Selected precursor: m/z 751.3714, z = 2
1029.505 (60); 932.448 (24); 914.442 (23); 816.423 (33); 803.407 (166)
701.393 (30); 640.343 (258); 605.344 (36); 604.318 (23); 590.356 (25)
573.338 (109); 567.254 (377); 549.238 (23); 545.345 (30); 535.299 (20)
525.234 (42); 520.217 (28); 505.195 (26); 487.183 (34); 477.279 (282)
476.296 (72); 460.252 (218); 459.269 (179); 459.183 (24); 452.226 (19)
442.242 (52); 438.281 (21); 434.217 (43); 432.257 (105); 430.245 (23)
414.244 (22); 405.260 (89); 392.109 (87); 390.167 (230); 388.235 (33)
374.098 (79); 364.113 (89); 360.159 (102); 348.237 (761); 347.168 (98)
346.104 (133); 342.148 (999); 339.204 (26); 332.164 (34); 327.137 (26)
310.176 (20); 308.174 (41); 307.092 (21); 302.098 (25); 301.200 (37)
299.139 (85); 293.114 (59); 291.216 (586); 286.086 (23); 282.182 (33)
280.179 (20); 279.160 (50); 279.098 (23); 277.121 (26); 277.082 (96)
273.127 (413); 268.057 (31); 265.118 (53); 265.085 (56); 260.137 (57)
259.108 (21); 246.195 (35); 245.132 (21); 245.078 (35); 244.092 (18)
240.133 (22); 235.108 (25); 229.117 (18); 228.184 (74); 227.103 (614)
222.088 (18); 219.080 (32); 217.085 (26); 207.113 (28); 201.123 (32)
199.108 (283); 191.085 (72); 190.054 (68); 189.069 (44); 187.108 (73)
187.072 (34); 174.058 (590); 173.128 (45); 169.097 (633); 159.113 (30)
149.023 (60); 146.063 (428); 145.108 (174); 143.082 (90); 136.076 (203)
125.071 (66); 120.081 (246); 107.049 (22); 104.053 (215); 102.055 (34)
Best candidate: [Acetyl]-MVSIPEYYEGK[iTRAQ4plex] (0.99)
Chemical formula: C66[13C]3H104N13[15N]O21S
Monoisotopic mass: 1500.7292 Da
Precursor mass error: -0.6 ppm
Share of listed intensity explained: 68%
Cleavages seen: 10 of 10
Species: Homo sapiens
Ions assigned:
m/z 342.148: b3-H2O
m/z 348.237: y2
m/z 169.097: internal VS-H2O
m/z 227.103: internal PE
m/z 174.058: b1
m/z 291.216: y1
m/z 146.063: a1
m/z 273.127: b2
m/z 199.108: internal PE-CO
m/z 477.279: y3
m/z 640.343: y4
m/z 390.167: internal PEY
m/z 460.252: y3-NH3
m/z 104.053: Imm-M
m/z 136.076: Imm-Y
m/z 459.269: y3-H2O
m/z 803.407: y5
m/z 360.159: b3
m/z 299.139: internal YY-CO
m/z 187.108: internal VS
m/z 1029.505: y7
m/z 293.114: internal EY
m/z 265.118: internal EY-CO
m/z 173.128: internal SI-CO
m/z 332.164: a3
m/z 187.072: internal EG
m/z 102.055: Imm-E
m/z 201.123: internal SI
m/z 159.113: internal VS-CO
m/z 327.137: internal YY
m/z 932.448: y6
m/z 914.442: y6-H2O
m/z 245.132: a2

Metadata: Sample species: Homo sapiens. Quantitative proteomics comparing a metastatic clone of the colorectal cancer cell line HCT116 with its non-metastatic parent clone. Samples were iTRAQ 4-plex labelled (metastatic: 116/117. Conditions of this sample: strain: HCT116; material: cells; health: colorectal cancer; itraq mix: metastatic clone (116, 117) vs non-metastatic parent clone (114, 115). The protease here was trypsin. The mass spectrometer was LTQ Orbitrap Velos.